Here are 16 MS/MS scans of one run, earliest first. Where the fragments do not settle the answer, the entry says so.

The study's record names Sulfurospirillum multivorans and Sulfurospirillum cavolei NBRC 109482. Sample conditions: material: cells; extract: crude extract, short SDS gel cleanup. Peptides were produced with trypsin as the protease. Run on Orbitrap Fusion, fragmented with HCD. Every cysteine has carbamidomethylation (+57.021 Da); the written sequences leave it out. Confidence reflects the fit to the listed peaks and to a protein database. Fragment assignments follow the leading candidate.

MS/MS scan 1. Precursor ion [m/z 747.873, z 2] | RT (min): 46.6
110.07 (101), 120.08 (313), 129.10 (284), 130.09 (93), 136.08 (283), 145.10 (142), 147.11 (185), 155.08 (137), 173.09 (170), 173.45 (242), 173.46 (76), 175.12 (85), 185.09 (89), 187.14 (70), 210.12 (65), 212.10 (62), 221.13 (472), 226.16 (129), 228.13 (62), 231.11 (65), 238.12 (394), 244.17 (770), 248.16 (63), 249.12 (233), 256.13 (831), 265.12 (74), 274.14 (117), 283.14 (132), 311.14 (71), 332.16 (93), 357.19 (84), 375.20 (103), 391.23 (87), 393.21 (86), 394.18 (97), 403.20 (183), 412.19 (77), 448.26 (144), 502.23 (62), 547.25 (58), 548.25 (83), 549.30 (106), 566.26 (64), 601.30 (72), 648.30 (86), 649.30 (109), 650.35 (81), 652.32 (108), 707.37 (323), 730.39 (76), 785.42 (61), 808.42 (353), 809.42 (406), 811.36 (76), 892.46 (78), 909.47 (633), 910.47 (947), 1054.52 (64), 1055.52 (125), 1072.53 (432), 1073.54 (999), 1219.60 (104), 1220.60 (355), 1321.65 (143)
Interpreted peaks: 120.08 immonium F; 129.10 y1-H2O; 130.09 y1-NH3; 136.08 immonium Y; 145.10 a2; 147.11 y1; 155.08 b2-H2O; 173.09 b2; 221.13 int TF-CO; 226.16 y2-H2O; 231.11 int TF-H2O; 244.17 y2; 249.12 int TF; 256.13 b3-H2O; 265.12 int YT; 274.14 b3; 283.14 int FY-CO; 311.14 int FY; 391.23 y3; 394.18 int TFY-H2O; 403.20 b4-H2O; 412.19 int TFY; 448.26 y4; 549.30 y5; 566.26 b5-H2O; 601.30 y11-H2O(2+); 650.35 y6; 707.37 y7; 808.42 y8; 809.42 y8 M+1; 909.47 y9; 910.47 y9 M+1; 1054.52 y10-H2O; 1055.52 y10-H2O M+1; 1072.53 y10; 1073.54 y10 M+1; 1219.60 y11; 1220.60 y11 M+1
Assignment: ATTFYTTGTTGFPK with an M+2 precursor (firm, 99%)
Modifications: none
Calculated mass: 1491.7246 Da
Bonds covered: 12 of 13

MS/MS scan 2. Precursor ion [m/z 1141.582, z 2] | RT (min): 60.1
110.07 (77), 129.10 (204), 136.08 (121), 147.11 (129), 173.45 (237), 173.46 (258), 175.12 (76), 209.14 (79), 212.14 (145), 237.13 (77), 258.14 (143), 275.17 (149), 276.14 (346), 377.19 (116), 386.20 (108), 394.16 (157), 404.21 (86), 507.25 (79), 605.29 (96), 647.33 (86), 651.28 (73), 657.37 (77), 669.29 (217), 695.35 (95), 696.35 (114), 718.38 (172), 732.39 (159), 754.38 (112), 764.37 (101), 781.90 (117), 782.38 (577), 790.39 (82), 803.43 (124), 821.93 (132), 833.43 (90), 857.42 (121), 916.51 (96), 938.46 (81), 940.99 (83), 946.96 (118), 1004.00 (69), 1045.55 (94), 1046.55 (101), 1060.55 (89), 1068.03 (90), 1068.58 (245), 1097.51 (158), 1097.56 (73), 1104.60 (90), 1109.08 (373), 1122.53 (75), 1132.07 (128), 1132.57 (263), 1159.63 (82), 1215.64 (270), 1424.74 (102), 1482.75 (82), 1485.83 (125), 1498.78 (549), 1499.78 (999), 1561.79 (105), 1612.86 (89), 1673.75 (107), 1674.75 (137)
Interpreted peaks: 129.10 y1-H2O; 136.08 immonium Y; 147.11 y1; 212.14 b2-CH4SO; 258.14 y2-NH3; 275.17 y2; 276.14 b2; 377.19 b3; 386.20 y3-H2O; 394.16 int TYE; 404.21 y3; 507.25 int TYEI; 605.29 b5-CH4SO; 651.28 b5-H2O; 669.29 b5; 696.35 int PNEIEL; 718.38 b6-CH4SO; 732.39 y6; 754.38 a6; 764.37 b6-H2O; 782.38 b6; 803.43 y7; 916.51 y8; 1045.55 y9; 1046.55 y9 M+1; 1132.07 p-NH3(2+); 1132.57 p-NH3(2+) M+1; 1498.78 y13; 1499.78 y13 M+1
Assignment: M(ox)KTYEIPNEIELANTLEQK with an M+2 precursor (firm, 99%)
Modifications: oxidation on M1
Calculated mass: 2279.1355 Da
Bonds covered: 11 of 18

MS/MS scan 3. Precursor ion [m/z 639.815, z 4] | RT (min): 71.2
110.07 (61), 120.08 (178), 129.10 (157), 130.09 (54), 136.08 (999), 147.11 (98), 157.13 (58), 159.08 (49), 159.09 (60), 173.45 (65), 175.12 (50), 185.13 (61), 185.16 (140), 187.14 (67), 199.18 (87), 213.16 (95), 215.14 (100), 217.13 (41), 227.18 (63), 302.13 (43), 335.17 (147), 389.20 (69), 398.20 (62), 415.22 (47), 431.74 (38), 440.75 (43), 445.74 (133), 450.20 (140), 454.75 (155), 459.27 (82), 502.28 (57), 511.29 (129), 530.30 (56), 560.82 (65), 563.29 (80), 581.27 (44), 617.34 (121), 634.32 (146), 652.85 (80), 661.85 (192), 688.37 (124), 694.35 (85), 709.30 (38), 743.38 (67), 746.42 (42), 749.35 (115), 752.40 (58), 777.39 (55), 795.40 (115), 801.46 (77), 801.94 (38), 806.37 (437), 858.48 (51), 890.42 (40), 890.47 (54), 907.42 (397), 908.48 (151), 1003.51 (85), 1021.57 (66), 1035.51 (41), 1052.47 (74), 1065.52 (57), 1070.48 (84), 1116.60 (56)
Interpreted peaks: 110.07 immonium H; 129.10 y1-H2O; 130.09 y1-NH3; 136.08 immonium Y; 147.11 y1; 157.13 int AI-CO; 159.08 int TG; 185.13 int AI; 185.16 int LV-CO; 187.14 int LT-CO; 199.18 int IL-CO; 213.16 int LV; 215.14 int LT; 227.18 int IL; 302.13 int VSD; 335.17 y3; 389.20 b7-H2O(2+); 398.20 b7(2+); 415.22 int AELT; 445.74 b8-H2O(2+); 450.20 y4; 454.75 b8(2+); 502.28 b9-H2O(2+); 511.29 b9(2+); 560.82 b10(2+); 563.29 y5; 581.27 b5; 634.32 y6; 652.85 b12-H2O(2+); 661.85 b12(2+); 694.35 b6; 709.30 y13-H2O(2+); 743.38 b13(2+); 749.35 y7; 777.39 b7-H2O; 795.40 b7; 806.37 y8; 890.47 b8-H2O; 907.42 y9; 908.48 b8; 1021.57 b9; 1052.47 y10-H2O; 1070.48 y10
Assignment: HKDAELTILVSDYYTGDAIDGMK with an M+1 precursor (firm, 99%)
Modifications: none
Calculated mass: 2554.2261 Da
Bonds covered: 16 of 22

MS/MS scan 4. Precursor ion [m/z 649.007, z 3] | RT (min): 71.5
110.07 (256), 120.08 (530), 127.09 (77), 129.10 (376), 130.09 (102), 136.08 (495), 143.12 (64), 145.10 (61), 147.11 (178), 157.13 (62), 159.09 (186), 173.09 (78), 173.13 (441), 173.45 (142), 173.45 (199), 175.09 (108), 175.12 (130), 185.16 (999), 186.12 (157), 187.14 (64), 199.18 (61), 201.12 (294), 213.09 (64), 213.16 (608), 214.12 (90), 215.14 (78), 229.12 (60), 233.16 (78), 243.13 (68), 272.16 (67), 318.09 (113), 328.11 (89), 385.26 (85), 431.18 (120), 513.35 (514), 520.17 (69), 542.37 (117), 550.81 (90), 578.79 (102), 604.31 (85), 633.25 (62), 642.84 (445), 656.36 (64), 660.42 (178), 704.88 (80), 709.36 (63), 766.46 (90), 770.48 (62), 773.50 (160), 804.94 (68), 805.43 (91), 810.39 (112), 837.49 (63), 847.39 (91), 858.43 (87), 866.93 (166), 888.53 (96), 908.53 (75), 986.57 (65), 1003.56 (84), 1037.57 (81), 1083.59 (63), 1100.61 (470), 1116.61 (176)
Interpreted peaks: 120.08 immonium F; 129.10 y1-H2O; 130.09 y1-NH3; 147.11 y1; 159.09 immonium W; 173.13 int LS-CO; 185.16 a2; 201.12 int LS; 213.09 int PD; 213.16 b2; 229.12 int DL; 318.09 int SDD; 328.11 int PDD; 431.18 int LSDD; 513.35 y4; 520.17 int SDDW(ox); 550.81 y9(2+); 642.84 y10-H2O(2+); 660.42 y5; 709.36 y11(2+); 773.50 y6; 810.39 y13(2+); 866.93 y14(2+); 888.53 y7; 1003.56 y8; 1083.59 y9-NH3; 1100.61 y9
Assignment: LVLSDDW(ox)PDDLFPLRK (fair, 75%)

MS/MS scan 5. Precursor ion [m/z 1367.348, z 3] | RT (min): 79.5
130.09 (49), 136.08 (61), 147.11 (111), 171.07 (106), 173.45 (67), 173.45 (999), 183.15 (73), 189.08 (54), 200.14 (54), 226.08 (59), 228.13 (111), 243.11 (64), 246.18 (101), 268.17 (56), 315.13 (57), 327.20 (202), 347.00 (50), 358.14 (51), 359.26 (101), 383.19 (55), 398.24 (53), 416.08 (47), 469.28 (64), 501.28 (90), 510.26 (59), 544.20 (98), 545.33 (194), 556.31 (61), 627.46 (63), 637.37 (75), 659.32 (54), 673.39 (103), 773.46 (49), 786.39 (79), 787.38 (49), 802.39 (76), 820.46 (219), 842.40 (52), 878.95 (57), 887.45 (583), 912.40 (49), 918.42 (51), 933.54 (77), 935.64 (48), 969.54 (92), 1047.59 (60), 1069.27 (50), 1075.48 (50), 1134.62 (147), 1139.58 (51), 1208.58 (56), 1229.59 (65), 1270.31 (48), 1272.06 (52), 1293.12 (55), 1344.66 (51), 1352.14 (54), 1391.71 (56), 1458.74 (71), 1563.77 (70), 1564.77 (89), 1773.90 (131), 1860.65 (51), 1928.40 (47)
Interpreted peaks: 130.09 y1-NH3; 147.11 y1; 200.14 a2; 228.13 b2; 243.11 int NQ; 246.18 y2; 268.17 int PLG; 315.13 int NAE; 327.20 b3; 358.14 int NQD; 359.26 y3; 383.19 int PLGD; 398.24 b4; 469.28 b5; 545.33 y5; 556.31 b6; 637.37 b7-H2O; 673.39 y6; 820.46 y7; 887.45 y16(2+); 933.54 y8; 969.54 b10; 1047.59 y9; 1134.62 y10; 1208.58 y22(2+); 1293.12 y24-NH3(2+); 1391.71 y12; 1563.77 y14; 1564.77 y14 M+1; 1773.90 y16
Assignment: NLVAASVSNLNAENVSVVNQDGEPLGDEQSNIFQGELVK with an M+2 precursor (fair, 70%); alternatively NLVAASVSNLNAEN(deam)VSVVNQDGEPLGDEQSNIFQGELVK with an M+1 precursor (speculative, 10%); alternatively NLVAASVSNLN(deam)AENVSVVNQDGEPLGDEQSNIFQGELVK with an M+1 precursor (speculative, 10%)
Either deamidation, or the instrument picked a heavier isotope.

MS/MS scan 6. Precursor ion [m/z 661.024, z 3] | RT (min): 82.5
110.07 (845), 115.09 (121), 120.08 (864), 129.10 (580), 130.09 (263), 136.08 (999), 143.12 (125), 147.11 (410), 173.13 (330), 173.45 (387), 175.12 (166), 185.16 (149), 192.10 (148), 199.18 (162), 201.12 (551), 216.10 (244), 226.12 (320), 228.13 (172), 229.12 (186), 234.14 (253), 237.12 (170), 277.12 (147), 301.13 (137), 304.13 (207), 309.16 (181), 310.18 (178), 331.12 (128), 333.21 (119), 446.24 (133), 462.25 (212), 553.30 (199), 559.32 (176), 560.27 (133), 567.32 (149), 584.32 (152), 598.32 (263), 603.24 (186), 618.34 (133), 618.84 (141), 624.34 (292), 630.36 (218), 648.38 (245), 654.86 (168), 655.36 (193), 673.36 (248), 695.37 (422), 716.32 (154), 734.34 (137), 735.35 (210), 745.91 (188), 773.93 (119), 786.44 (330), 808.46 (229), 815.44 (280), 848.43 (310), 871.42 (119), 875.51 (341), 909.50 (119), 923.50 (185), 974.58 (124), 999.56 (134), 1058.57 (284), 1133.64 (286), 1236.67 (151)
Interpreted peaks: 110.07 immonium H; 129.10 y1-H2O; 130.09 y1-NH3; 136.08 immonium Y; 147.11 y1; 173.13 int LS-CO; 201.12 int LS; 237.12 y3(2+); 301.13 int HY; 304.13 b3-H2O; 310.18 y2; 462.25 y7(2+); 560.27 y4; 567.32 y9(2+); 598.32 b10(2+); 654.86 b11(2+); 655.36 b11(2+) M+1; 673.36 y5; 735.35 b6; 745.91 b13-H2O(2+); 773.93 y12(2+); 786.44 y6; 848.43 b7; 909.50 y15(2+); 923.50 y7; 1058.57 b9; 1133.64 y9
Assignment: YTGLHYIPLHLLSYYK (firm, 99%)
Modifications: none
Calculated mass: 1980.0509 Da
Bonds covered: 11 of 15

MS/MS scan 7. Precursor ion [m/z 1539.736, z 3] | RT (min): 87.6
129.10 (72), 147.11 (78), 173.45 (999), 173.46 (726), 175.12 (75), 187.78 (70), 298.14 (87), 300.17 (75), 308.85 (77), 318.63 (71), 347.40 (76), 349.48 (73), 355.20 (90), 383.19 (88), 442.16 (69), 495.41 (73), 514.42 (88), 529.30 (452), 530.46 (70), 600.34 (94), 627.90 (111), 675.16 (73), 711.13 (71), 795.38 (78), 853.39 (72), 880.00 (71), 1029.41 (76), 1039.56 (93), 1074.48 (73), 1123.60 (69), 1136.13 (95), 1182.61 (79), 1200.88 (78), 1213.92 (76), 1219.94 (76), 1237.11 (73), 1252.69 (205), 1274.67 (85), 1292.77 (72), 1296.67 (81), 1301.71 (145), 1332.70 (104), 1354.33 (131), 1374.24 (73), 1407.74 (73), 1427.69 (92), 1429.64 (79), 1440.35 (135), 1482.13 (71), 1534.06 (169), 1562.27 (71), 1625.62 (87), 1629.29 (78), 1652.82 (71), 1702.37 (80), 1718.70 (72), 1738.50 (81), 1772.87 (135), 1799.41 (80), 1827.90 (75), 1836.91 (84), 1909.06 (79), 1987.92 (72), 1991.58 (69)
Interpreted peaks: 129.10 y1-H2O; 147.11 y1; 298.14 int APE; 300.17 b2; 383.19 int PEGV; 529.30 y5; 600.34 y6; 1252.69 y23(2+); 1332.70 y24(2+); 1534.06 p-NH3(3+); 1772.87 y31(2+); 1827.90 y32-H2O(2+); 1836.91 y32(2+)
Assignment: WIEENCIQCN(deam)QCAFVCPHAVIRPFLINDAEFALAPEGVK (tentative, 45%); alternatively WIEENCIQCNQ(deam)CAFVCPHAVIRPFLINDAEFALAPEGVK (speculative, 10%)
The peaks do not settle the modification site.

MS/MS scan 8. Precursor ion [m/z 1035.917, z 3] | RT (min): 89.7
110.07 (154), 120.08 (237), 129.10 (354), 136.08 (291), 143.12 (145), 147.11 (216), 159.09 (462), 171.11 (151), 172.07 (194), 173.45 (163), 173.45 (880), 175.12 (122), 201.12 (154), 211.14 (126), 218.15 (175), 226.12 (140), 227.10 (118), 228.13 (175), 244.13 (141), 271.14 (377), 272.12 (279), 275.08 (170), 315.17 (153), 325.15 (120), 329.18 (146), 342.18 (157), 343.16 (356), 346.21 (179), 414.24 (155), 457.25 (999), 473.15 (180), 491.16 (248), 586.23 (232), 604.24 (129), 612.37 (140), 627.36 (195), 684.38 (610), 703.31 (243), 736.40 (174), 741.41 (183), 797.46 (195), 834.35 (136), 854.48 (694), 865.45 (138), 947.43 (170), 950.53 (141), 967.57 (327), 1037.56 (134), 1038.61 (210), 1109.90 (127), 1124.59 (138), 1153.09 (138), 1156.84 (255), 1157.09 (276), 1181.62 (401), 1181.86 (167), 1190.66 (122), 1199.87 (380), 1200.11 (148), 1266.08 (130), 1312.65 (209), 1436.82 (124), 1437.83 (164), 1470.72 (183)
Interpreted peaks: 143.12 a2; 171.11 b2; 175.12 y1; 228.13 int GIG; 315.17 int GSIG; 414.24 b4; 457.25 y4; 612.37 b6; 627.36 y6; 684.38 y7; 741.41 b7; 797.46 y8; 854.48 y9; 967.57 y10; 1038.61 y11; 1436.82 y15; 1437.83 y15 M+1
Assignment: LGDKVVEPIASISTGSIGLDLALGIGGIPQGR with an M+2 precursor (good, 90%)
Modifications: none
Calculated mass: 3102.7289 Da
Bonds covered: 13 of 31

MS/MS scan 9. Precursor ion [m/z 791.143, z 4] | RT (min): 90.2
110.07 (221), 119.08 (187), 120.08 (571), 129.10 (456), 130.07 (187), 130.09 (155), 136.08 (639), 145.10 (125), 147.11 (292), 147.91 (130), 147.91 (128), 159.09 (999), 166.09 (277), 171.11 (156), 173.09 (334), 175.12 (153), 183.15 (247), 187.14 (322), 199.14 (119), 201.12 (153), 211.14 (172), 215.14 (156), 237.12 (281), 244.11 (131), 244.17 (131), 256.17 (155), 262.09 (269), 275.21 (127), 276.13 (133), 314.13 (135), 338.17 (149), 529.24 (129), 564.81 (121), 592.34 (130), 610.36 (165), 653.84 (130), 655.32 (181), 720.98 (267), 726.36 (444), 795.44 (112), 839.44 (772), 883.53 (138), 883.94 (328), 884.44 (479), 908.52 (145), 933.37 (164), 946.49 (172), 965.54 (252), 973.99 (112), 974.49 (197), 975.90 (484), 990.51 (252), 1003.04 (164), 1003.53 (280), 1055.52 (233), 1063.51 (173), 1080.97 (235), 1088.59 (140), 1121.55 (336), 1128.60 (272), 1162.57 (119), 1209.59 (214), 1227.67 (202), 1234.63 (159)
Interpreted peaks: 110.07 immonium H; 120.08 immonium F; 129.10 y1-H2O; 130.09 y1-NH3; 147.11 y1; 159.09 immonium W; 256.17 int AAL; 275.21 y2; 276.13 int GFA; 314.13 int PTD; 655.32 b6; 726.36 b7; 839.44 b8; 883.94 y15(2+); 884.44 y15(2+) M+1; 990.51 y8; 1121.55 y9; 1209.59 b12; 1234.63 y10
Assignment: N(deam)GVFHVALPTDGWWGFAALMDDDEKIKK (good, 85%)
Modifications: deamidation on N1
Calculated mass: 3160.5328 Da
Bonds covered: 10 of 27

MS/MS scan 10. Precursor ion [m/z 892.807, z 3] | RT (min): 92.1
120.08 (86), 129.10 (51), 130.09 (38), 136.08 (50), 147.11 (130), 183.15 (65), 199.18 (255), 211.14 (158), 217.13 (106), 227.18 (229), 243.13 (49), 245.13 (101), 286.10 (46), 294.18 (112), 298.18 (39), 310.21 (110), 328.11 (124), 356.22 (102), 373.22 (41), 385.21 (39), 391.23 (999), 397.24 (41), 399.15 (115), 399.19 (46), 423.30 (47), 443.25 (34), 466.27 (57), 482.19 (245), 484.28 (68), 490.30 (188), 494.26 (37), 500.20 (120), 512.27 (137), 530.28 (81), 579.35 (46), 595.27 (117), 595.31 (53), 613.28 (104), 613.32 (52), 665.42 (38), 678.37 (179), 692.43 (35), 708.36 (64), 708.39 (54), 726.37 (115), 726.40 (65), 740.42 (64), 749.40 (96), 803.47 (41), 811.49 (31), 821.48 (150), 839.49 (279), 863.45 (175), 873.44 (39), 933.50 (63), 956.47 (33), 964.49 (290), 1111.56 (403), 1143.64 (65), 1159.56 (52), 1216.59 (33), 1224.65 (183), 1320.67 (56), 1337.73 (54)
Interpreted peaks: 120.08 immonium F; 129.10 y1-H2O; 130.09 y1-NH3; 147.11 y1; 183.15 int PL-CO; 199.18 a2; 211.14 int PL; 217.13 int PF-CO; 227.18 b2; 243.13 int IE; 245.13 int PF; 294.18 y2; 298.18 int SPL; 310.21 int PLV; 328.11 int PDD; 356.22 b3; 373.22 y3-H2O; 385.21 int SSPL; 391.23 y3; 397.24 int SPLV; 399.15 int PDDA; 443.25 b4; 490.30 y4; 500.20 int PDDAT; 512.27 b5-H2O; 530.28 b5; 613.28 int PDDATL; 678.37 y6; 740.42 b7; 749.40 y7; 811.49 a8; 821.48 b8-H2O; 839.49 b8; 863.45 y8; 964.49 y9; 1111.56 y10; 1224.65 y11; 1320.67 b13-H2O; 1337.73 y12
Assignment: IIESSPLVPDDATLLFTNAGMVPFK with an M+1 precursor (firm, 99%)
Modifications: none
Calculated mass: 2674.3928 Da
Bonds covered: 17 of 24

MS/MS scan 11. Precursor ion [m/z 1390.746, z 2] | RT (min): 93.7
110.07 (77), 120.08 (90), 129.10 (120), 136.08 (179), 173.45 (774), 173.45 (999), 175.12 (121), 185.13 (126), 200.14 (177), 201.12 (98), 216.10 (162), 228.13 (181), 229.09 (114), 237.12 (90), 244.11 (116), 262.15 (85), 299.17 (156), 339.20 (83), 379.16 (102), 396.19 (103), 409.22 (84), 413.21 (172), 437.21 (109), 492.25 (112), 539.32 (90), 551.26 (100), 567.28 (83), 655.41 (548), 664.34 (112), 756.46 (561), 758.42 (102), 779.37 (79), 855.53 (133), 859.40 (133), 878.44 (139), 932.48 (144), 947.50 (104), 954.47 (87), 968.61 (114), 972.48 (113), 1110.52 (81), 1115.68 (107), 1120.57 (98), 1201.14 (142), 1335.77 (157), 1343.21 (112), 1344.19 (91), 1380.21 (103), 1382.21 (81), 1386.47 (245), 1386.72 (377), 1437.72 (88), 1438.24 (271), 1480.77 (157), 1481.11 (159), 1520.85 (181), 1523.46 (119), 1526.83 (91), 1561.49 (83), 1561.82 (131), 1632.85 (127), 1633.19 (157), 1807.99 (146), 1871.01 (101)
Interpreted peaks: 120.08 immonium F; 129.10 y1-H2O; 136.08 immonium Y; 200.14 y2-H2O; 201.12 y2-NH3; 244.11 b2; 299.17 int IGQ; 339.20 int PLQ; 655.41 y6; 756.46 y7; 855.53 y8; 859.40 b8; 954.47 b9-H2O; 968.61 y9; 972.48 b9; 1115.68 y10; 1335.77 y12; 1520.85 y14; 1807.99 y17
Assignment: GWSQGETLISSIGQGYFLVTPLQVAK with an M+1 precursor (good, 90%)
Modifications: none
Calculated mass: 2778.4592 Da
Bonds covered: 10 of 25

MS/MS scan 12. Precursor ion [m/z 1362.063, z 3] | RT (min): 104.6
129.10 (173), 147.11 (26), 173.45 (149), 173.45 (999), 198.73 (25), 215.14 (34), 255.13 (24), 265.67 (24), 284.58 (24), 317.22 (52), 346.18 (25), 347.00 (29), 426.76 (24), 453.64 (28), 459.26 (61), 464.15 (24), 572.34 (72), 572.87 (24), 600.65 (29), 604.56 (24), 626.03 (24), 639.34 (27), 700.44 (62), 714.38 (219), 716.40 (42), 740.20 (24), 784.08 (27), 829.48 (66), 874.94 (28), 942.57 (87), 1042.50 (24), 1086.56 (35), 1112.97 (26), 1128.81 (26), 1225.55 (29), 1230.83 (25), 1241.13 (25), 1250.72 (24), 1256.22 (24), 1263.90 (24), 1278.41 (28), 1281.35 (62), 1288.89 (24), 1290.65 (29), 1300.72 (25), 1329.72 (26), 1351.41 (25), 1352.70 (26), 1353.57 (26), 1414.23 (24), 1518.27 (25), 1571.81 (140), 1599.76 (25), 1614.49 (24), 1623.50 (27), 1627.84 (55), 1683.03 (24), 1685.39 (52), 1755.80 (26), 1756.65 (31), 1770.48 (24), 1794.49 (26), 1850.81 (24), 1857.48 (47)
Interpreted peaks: 129.10 y1-H2O; 147.11 y1; 215.14 a2; 317.22 y3; 346.18 int PTF; 459.26 int PTFI; 572.34 int PTFIL; 639.34 int PEVEAL; 714.38 y7; 716.40 b6; 829.48 b7; 942.57 b8; 1086.56 y10; 1290.65 y12; 1627.84 y30(2+); 1685.39 b30(2+)
Assignment: LEKPTFILPEVEALSIEALIEAEKEGFCVIPNADAVK with an M+1 precursor (tentative, 60%)

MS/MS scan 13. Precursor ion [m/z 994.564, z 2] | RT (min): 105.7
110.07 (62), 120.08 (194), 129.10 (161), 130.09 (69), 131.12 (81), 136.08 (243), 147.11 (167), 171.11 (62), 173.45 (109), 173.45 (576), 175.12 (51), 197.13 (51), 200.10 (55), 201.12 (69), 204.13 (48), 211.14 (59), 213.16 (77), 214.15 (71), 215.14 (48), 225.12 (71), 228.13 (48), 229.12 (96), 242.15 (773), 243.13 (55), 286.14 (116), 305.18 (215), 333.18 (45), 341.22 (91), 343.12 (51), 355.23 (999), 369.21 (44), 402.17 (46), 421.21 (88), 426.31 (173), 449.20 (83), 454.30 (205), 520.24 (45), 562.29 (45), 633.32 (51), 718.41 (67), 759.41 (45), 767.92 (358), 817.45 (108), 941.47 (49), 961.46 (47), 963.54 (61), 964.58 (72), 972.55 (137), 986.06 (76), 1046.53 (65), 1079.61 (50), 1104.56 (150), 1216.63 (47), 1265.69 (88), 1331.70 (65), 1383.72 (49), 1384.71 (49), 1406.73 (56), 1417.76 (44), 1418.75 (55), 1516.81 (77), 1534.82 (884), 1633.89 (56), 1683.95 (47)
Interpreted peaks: 129.10 y1-H2O; 130.09 y1-NH3; 147.11 y1; 171.11 int GI; 197.13 int VP; 204.13 y2; 213.16 int LV; 214.15 a2; 215.14 int LT; 225.12 b2-NH3; 242.15 b2; 305.18 y3; 341.22 int QLV; 355.23 b3; 369.21 int VPTA; 421.21 int D(na)GII; 426.31 a4; 454.30 b4; 767.92 y15(2+); 817.45 y16(2+); 986.06 p-NH3(2+); 1046.53 b9; 1079.61 y11; 1216.63 b11; 1265.69 y12; 1383.72 b13-NH3; 1384.71 b13-NH3 M+1; 1516.81 y15-H2O; 1534.82 y15; 1633.89 y16; 1683.95 b16
Assignment: LQLVPTAWDGIIAGLLTGK + a sodium ion in place of a proton (+21.982 Da) (site open) (good, 90%)

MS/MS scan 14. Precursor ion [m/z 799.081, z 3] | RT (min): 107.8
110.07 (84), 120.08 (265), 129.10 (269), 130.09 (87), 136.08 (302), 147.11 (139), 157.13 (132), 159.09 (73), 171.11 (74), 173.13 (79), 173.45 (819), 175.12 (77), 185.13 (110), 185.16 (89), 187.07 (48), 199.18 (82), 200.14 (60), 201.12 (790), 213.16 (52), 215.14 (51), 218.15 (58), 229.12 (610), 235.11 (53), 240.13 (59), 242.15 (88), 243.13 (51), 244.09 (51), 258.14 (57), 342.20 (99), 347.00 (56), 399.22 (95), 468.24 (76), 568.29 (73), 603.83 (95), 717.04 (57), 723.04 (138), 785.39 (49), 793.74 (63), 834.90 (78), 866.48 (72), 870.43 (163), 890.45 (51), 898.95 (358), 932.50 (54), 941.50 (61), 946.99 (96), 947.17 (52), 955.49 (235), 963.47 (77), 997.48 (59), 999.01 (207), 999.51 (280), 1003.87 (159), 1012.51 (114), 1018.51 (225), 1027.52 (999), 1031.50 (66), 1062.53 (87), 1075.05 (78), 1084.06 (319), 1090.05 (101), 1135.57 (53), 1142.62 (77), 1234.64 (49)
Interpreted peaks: no assignments
Assignment: not identified

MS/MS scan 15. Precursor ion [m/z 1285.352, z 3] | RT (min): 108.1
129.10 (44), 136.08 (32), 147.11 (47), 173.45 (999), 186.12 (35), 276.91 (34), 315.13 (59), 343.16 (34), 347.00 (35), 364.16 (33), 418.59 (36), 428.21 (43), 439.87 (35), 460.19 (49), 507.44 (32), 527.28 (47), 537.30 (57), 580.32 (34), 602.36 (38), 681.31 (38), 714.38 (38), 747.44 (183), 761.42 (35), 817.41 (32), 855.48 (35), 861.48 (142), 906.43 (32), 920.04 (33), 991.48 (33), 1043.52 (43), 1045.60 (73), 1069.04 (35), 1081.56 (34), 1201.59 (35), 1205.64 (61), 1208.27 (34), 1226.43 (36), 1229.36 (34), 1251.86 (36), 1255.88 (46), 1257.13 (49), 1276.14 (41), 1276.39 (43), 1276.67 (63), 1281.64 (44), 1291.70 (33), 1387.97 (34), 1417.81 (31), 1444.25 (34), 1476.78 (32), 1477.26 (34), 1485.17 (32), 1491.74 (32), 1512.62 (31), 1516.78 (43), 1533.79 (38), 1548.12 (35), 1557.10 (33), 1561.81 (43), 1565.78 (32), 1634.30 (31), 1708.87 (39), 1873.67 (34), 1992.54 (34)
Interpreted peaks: 129.10 y1-H2O; 136.08 immonium Y; 147.11 y1; 315.13 b3; 428.21 b4; 460.19 int DLAC; 527.28 b5; 537.30 y5; 747.44 y7; 761.42 b15-H2O(2+); 855.48 b17(2+); 861.48 y8; 1045.60 y10; 1205.64 y11; 1276.67 y12; 1561.81 y15; 1708.87 y16
Assignment: ENALVLGTGNKSEILLGYGTIFGDLACAINPIGGLYK with an M+2 precursor (good, 90%)
Modifications: only the fixed ones
Calculated mass: 3851.0179 Da
Bonds covered: 13 of 36

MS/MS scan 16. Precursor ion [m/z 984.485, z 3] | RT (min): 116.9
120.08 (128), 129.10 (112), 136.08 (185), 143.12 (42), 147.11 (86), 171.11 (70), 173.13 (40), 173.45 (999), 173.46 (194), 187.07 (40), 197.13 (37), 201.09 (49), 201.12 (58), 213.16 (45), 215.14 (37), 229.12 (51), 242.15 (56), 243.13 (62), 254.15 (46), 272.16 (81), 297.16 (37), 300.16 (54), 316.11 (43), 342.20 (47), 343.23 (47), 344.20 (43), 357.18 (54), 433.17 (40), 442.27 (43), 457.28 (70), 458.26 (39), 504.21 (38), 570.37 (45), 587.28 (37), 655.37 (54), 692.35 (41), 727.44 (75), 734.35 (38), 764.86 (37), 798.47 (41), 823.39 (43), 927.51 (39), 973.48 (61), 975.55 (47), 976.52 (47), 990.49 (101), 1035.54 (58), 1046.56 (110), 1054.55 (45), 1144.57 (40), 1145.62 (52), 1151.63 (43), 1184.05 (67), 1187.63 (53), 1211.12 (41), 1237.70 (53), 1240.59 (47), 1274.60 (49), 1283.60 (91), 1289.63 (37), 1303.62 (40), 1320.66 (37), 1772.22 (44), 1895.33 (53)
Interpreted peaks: 129.10 y1-H2O; 147.11 y1; 187.07 b2; 272.16 a3; 300.16 b3; 357.18 b4; 458.26 y4-H2O; 692.35 y6; 823.39 y7; 1035.54 y9; 1240.59 y25(2+)
Assignment: ADIGIAM(ox)GGVGSDAAIEAADIVIMTDEISK with an M+2 precursor (good, 90%)
Modifications: oxidation on M7
Calculated mass: 2948.4359 Da
Bonds covered: 8 of 29